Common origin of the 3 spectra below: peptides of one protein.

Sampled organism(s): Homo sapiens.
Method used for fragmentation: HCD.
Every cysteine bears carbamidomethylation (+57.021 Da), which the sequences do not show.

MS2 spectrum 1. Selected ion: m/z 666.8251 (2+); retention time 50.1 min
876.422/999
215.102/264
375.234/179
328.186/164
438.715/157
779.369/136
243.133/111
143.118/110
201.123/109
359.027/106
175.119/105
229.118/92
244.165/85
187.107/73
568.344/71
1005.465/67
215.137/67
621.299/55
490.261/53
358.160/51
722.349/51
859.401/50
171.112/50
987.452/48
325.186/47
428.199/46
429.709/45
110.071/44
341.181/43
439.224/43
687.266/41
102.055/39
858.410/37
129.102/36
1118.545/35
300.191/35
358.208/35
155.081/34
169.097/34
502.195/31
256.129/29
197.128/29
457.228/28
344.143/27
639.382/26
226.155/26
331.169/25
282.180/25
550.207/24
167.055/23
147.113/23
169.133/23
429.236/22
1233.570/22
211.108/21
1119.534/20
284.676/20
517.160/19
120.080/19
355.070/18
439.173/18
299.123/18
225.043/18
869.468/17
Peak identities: 876.422 (y8); 215.102 (b2); 375.234 (y3); 328.186 (b3); 438.715 (y8^2); 779.369 (y7); 243.133 (LE internal); 201.123 (SI internal); 175.119 (y1); 229.118 (DL internal); 187.107 (a2); 1005.465 (y9); 215.137 (LE-CO internal); 621.299 (y5); 490.261 (y4); 358.160 (DLE internal); 722.349 (y6); 859.401 (y8-NH3); 987.452 (y9-H2O); 429.709 (y8-H2O^2); 102.055 (immonium E); 858.410 (y8-H2O); 1118.545 (y10); 300.191 (a3); 358.208 (y3-NH3); 155.081 (PG internal); 502.195 (PGTMD internal); 256.129 (PGT internal); 457.228 (b4); 429.236 (a4); 1233.570 (y11)
Candidates, best first: {"VDLEPGTMDSIR": "high"}

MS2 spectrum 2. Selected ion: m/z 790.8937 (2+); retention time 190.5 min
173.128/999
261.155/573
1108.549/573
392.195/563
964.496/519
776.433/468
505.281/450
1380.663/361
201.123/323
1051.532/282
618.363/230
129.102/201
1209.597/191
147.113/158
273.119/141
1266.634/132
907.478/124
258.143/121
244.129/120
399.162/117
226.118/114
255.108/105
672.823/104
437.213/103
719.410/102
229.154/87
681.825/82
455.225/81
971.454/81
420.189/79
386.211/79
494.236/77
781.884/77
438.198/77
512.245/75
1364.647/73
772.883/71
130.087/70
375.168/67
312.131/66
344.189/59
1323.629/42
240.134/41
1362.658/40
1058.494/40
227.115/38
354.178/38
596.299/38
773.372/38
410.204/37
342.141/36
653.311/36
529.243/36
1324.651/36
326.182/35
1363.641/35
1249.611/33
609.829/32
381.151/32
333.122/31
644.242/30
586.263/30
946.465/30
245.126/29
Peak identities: 173.128 (a2); 261.155 (y2); 1108.549 (y11); 392.195 (y3); 964.496 (y9); 776.433 (y7); 505.281 (y4); 1380.663 (y15); 201.123 (b2); 1051.532 (y10); 618.363 (y5); 129.102 (y1-H2O); 1209.597 (y12); 147.113 (y1); 273.119 (GGGT internal); 907.478 (y8); 258.143 (b3); 244.129 (y2-NH3); 719.410 (y6); 681.825 (y15-H2O^2); 455.225 (b6-H2O); 781.884 (precursor-H2O^2); 512.245 (b7-H2O); 130.087 (y1-NH3); 375.168 (y3-NH3); 1323.629 (y14); 240.134 (b3-H2O); 1362.658 (y15-H2O); 1058.494 (b13-H2O); 354.178 (b5-H2O); 596.299 (y12-H2O^2); 653.311 (y14-H2O^2); 1363.641 (y15-NH3); 333.122 (GSGM internal)
Candidates, best first: {"SLGGGTGSGMGTLLMNK": "high"}

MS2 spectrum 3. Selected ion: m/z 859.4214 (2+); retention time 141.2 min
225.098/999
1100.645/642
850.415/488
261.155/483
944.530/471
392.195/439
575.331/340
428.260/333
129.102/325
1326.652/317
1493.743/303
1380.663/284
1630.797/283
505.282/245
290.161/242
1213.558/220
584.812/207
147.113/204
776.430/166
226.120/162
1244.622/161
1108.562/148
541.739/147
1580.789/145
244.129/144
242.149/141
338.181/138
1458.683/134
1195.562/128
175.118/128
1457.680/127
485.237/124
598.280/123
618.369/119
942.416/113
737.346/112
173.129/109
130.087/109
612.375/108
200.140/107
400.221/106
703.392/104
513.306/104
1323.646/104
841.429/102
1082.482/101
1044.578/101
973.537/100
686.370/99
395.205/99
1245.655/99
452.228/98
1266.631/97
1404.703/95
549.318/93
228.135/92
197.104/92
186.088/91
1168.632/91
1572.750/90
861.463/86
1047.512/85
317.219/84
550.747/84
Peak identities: 225.098 (b2); 850.415 (precursor-H2O^2); 261.155 (y2); 392.195 (y3); 129.102 (y1-H2O); 1326.652 (b15); 1493.743 (y16); 1380.663 (y15); 505.282 (y4); 1213.558 (b14); 147.113 (y1); 776.430 (y7); 1108.562 (y11); 541.739 (b13-H2O^2); 1580.789 (y17); 244.129 (y2-NH3); 338.181 (b3); 1458.683 (b16 13C); 1195.562 (b14-H2O); 1457.680 (b16); 598.280 (b14-H2O^2); 618.369 (y5); 942.416 (b11); 130.087 (y1-NH3); 1323.646 (y14); 1082.482 (b13-H2O); 395.205 (b4); 452.228 (b5); 1266.631 (y13); 228.135 (LGG internal); 197.104 (a2); 550.747 (b13^2)
Candidates, best first: {"HSLGGGTGSGMGTLLMNK": "high"}

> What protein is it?
Tubulin beta-1 chain (TUBB1, Q9H4B7).

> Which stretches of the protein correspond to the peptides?
VDLEPGTMDSIR (66-77), HSLGGGTGSGMGTLLMNK (137-154), SLGGGTGSGMGTLLMNK (138-154).

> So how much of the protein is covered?
Coverage 7% (30/451 residues).